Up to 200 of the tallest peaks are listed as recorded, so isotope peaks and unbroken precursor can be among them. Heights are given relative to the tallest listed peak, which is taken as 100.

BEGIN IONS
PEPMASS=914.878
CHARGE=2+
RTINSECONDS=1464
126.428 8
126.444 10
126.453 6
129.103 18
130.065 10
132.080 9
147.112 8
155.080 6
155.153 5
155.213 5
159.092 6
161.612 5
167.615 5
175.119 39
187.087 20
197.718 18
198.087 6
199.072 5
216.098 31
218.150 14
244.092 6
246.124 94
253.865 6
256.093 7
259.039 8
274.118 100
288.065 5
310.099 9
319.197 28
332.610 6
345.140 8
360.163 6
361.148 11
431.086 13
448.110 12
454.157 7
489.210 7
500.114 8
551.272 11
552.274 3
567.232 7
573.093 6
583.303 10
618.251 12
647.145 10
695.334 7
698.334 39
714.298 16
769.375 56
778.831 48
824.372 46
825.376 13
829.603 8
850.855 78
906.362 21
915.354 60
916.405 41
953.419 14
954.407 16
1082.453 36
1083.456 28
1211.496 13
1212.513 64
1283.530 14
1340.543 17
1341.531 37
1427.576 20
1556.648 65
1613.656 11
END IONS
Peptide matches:
#1 SWSQEEEEKLC[+305.0682]R: 85%
Modifications: glutathionylation on C11
Chemical formula: C73H113N21O30S2
Cleavages seen: 9 of 11
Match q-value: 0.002
Protein match: PABS domain-containing protein (SMACR_06606, A0A8S8ZQ55)
Residues: 258-269
Precursor neutral mass: 1827.741 Da
Residues whose order the peaks leave open: S1-W2, L10-C11
Annotation:
ion	m/z
imm W	159.092
y1	175.119
a2	246.124
b2	274.118
int(SQE)	345.140
b3	361.148
b4	489.210
b9++	567.232
b5	618.251
y4	824.372
y4 13C	825.376
precursor-NH3++	906.362
y5	953.419
y6	1082.453
y6 13C	1083.456
y7	1211.496
y8	1340.543

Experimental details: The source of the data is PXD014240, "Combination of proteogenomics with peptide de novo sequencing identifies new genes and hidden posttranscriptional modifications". Sample species: Sordaria macrospora. Sample details: strain: R19027 (wild type); genotype: wild type; genome: PRJNA391581; material: mycelium; time: 7 days; medium: BMM liquid medium; method: trypsin digestion, pH 8. Proteins were digested with trypsin.